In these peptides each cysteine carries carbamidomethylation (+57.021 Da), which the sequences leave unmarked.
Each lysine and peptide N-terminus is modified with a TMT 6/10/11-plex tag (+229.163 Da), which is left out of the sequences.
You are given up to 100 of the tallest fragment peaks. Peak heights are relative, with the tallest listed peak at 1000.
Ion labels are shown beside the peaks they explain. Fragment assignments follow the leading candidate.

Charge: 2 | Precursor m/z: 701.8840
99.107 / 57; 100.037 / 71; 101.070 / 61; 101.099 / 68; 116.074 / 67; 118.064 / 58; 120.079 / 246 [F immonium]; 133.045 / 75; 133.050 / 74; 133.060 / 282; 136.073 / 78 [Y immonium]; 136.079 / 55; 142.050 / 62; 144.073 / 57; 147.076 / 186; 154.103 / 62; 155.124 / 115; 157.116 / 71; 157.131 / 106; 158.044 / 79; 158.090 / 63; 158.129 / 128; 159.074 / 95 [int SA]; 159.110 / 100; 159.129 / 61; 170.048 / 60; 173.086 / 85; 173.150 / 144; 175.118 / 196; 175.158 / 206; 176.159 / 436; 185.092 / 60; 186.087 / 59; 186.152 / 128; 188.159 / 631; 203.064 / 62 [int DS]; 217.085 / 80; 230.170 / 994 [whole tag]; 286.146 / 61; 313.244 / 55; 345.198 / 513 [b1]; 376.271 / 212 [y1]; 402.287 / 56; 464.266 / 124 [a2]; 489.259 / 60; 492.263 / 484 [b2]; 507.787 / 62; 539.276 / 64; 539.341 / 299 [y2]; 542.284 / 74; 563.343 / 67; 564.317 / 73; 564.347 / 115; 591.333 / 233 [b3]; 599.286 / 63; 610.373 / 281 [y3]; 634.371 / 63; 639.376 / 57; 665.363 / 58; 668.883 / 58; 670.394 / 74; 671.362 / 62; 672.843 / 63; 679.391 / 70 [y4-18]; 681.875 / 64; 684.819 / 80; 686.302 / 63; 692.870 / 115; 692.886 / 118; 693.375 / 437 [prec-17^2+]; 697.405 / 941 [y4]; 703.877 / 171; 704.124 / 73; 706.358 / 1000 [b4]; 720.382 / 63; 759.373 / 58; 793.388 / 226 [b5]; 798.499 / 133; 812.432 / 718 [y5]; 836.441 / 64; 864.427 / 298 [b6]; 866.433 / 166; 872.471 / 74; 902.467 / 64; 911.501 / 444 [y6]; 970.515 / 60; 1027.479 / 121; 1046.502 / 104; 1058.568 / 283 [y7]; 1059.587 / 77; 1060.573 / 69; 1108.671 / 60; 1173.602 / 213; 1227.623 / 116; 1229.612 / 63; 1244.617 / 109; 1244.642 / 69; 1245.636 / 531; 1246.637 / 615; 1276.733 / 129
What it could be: {"DFVDSAYK": "confident, 99%"}
Mass error: -0.8 ppm; Protein: ATP-dependent zinc metalloprotease FTSH 10, mitochondrial (HaLaN_04748, A0A699YRZ9); Residues: 39-46; Precursor neutral mass: 1401.753 Da; Order taken from the database: none

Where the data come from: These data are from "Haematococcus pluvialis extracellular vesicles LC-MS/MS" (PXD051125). Sample conditions: organism: Haematococcus pluvialis; material: extracellular vesicles from culture medium; treatment: high light (350 µmol/m2/s) and sodium acetate (45 mM) stress; extract: exosome protein extraction kit, tryptic peptides; method: TMT labelling, HPLC fractionation, LC-MS/MS. The protein sample was treated with trypsin for digestion.